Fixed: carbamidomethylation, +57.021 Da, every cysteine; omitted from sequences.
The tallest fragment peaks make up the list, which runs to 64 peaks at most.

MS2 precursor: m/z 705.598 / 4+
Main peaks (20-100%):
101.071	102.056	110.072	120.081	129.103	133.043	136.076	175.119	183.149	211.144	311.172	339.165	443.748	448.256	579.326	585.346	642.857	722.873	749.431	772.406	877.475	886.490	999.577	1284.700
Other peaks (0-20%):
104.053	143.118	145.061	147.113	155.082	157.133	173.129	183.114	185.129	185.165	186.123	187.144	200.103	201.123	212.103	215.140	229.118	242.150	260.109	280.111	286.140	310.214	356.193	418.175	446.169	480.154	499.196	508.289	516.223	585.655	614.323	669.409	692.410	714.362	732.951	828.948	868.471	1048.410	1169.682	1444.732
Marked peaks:
mz,ion
749.431,y7
120.081,immonium F
886.490,y8
183.149,internal PL-CO
211.144,internal PL
110.072,immonium H
175.119,y1
722.873,y13²⁺
443.748,y8²⁺
579.326,y5
772.406,y14²⁺
585.346,y11²⁺
999.577,y9
133.043,immonium C(cam)
339.165,b4-NH3
1284.700,y12
877.475,y16²⁺
642.857,y12²⁺
101.071,a1
516.223,b5
260.109,internal VC
1169.682,y11
714.362,y13-NH3²⁺
356.193,b4
310.214,internal PLV
692.410,y6
1048.410,b11-H2O
1444.732,y13
508.289,y4
828.948,y15²⁺
480.154,internal CFGD
499.196,b5-NH3
446.169,internal CN[+0.9840]GL
157.133,internal IA-CO
286.140,internal N[+0.9840]GL
200.103,b2
185.129,internal IA
145.061,internal SG
242.150,internal GIA
Possible peptides: {"QAGVCFGDSGSPLVCN[+0.9840]GLIHGIASFVR": "99%"}
Mods: deamidation on N16 | Molecular formula: C122H191N35O38S2 | Calculated mass: 2818.3531 Da | Share of listed intensity explained: 72% | Backbone bonds with an ion: 16 of 26 | Organism: Homo sapiens | Measured neutral mass: 2818.363 Da

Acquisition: Origin (species): Homo sapiens. The protease here was trypsin. Acquired with HCD fragmentation.